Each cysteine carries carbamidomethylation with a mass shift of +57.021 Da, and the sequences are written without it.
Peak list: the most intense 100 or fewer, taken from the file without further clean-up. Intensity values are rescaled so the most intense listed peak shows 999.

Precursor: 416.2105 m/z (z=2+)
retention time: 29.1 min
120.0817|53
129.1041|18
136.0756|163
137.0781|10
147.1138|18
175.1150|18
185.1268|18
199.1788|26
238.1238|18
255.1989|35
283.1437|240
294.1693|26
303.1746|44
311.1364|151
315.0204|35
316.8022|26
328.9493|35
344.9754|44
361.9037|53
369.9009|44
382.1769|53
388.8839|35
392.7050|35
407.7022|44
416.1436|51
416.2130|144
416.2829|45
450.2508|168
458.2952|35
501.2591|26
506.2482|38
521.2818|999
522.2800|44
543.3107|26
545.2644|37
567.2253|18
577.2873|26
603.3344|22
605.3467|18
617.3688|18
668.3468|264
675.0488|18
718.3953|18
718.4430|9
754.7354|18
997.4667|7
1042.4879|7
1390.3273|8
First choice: YFAFGAR
Estimated confidence: 98%
Alternatives: nothing close
Modified residues: none; Calculated mass: 830.4075 Da; Intensity explained: 68%; Backbone bonds with an ion: 5 of 6; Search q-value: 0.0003; Precursor neutral mass: 830.406 Da
Peak annotations: 120.08 (Imm-F), 136.08 (Imm-Y), 137.08 (Imm-Y isotope), 175.12 (y1), 283.14 (a2), 303.17 (y3), 311.14 (b2), 382.18 (b3), 407.70 (precursor-NH3++), 450.25 (y4), 521.28 (y5), 522.28 (y5 isotope), 668.35 (y6)

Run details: Biological source: Actinidia chinensis. Extracellular vesicles (pollensomes) were isolated from the medium of kiwi pollen germinated in vitro and profiled by proteomics. The aim was to characterise the vesicle proteome and its markers such as ALIX homolog. Sample conditions: material: extracellular vesicles from pollen; treatment: germinated pollen; medium: germination medium (10% sucrose, boric acid, calcium nitrate). Digestion was done with trypsin. For these measurements the instrument was TripleTOF 6600.